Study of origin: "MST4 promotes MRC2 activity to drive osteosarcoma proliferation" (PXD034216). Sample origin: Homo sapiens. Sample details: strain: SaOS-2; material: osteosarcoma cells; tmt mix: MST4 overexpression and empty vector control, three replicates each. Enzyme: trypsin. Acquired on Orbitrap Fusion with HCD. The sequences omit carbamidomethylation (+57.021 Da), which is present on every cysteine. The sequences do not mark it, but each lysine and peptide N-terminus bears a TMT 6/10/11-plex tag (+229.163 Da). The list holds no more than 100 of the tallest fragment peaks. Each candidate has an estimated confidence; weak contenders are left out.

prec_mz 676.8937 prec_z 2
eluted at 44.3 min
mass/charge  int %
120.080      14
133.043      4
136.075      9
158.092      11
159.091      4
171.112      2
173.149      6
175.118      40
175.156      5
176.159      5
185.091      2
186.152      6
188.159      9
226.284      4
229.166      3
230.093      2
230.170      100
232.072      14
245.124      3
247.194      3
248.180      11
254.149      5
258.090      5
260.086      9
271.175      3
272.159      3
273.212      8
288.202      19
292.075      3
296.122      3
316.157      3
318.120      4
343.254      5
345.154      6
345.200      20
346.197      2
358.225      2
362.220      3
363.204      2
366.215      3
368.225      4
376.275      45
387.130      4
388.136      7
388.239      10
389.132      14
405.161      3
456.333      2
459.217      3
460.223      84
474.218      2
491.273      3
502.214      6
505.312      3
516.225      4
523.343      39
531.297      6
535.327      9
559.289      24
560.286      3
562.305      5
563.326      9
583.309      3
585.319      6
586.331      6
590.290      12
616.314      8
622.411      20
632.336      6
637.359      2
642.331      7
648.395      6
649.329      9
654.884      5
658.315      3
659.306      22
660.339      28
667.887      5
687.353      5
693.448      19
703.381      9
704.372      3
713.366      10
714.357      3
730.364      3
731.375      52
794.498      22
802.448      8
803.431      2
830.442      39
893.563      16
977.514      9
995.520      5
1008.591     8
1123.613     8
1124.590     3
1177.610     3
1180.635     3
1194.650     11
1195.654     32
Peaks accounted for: {"376.275": "y1 +K", "523.343": "y2 +F", "622.411": "y3 +V", "693.448": "y4 +A", "794.498": "y5 +T", "893.563": "y6 +V", "1008.591": "y7 +D", "345.200": "b1 +D", "460.223": "b2 +D", "559.289": "b3 +V", "660.339": "b4 +T", "731.375": "b5 +A", "830.442": "b6 +V", "977.514": "b7 +F", "642.331": "b4-H2O", "713.366": "b5-H2O", "531.297": "a3", "703.381": "a5", "802.448": "a6", "667.887": "parent-H2O^2+", "171.112": "int. AV", "254.149": "int. VTA-H2O", "272.159": "int. VTA", "120.080": "imm(F)", "230.170": "intact tag"}
Peptide call: DDVTAVFK
Confidence: firm
Monoisotopic mass: 1351.7753 Da | Precursor mass error: -1.8 ppm | Share of listed intensity explained: 55% | Bonds covered: 7 of 7 | Taxon: Homo sapiens | Precursor neutral mass: 1351.773 Da